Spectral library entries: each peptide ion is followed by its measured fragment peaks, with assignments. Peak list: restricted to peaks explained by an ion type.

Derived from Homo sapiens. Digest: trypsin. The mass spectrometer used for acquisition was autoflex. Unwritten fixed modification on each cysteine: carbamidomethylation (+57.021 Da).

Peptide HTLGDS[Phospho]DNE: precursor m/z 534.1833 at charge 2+
[239.112]=50 = b2
[245.073]=100 = y2-NH3
[352.196]=77 = b3
[354.650]=129 = b7-H3PO4++
[409.218]=212 = b4
[411.667]=73 = b8-H3PO4++
[485.202]=41 = precursor-H3PO4++
[506.233]=44 = b5-H2O
[524.243]=296 = b5
[593.259]=116 = b6-H3PO4
[708.296]=999 = b7-H3PO4
[788.266]=53 = b7-H2O
[806.272]=152 = b7
[822.333]=351 = b8-H3PO4
[903.285]=117 = b8-NH3
[920.313]=168 = b8
Reliability: 0.99

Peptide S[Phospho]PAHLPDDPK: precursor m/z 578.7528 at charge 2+
[226.155]=90 = y2-H2O
[238.118]=98 = b3-H3PO4
[244.163]=415 = y2
[336.095]=34 = b3
[411.210]=220 = y7++
[463.230]=72 = int HLPD
[473.154]=96 = b4
[488.259]=219 = b5-H3PO4
[529.766]=799 = precursor-H3PO4++
[568.231]=41 = b5-H2O
[569.744]=67 = precursor-H2O++
[571.269]=184 = y5
[585.315]=33 = b6-H3PO4
[684.361]=203 = y6
[700.345]=68 = b7-H3PO4
[815.365]=999 = b8-H3PO4
[821.414]=319 = y7
[895.337]=101 = b8-H2O
[913.343]=500 = b8
Reliability: 0.99

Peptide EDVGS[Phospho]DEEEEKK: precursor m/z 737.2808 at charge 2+
[245.077]=105 = b2
[275.208]=34 = y2
[326.135]=29 = b3-H2O
[404.250]=106 = y3
[470.184]=37 = b5-H3PO4
[516.729]=250 = y9-H3PO4++
[533.294]=137 = y4
[565.718]=45 = y9++
[566.262]=262 = y10-H3PO4++
[585.213]=28 = b6-H3PO4
[615.249]=173 = y10++
[623.782]=35 = y11-H3PO4++
[662.333]=177 = y5
[672.761]=120 = y11++
[688.295]=999 = precursor-H3PO4++
[728.276]=682 = precursor-H2O++
[773.367]=53 = y6-H2O
[791.378]=177 = y6
[906.397]=49 = y7
[975.428]=94 = y8-H3PO4
[1032.445]=486 = y9-H3PO4
[1073.410]=24 = y8
[1130.422]=233 = y9
[1131.520]=34 = y10-H3PO4
Reliability: 0.99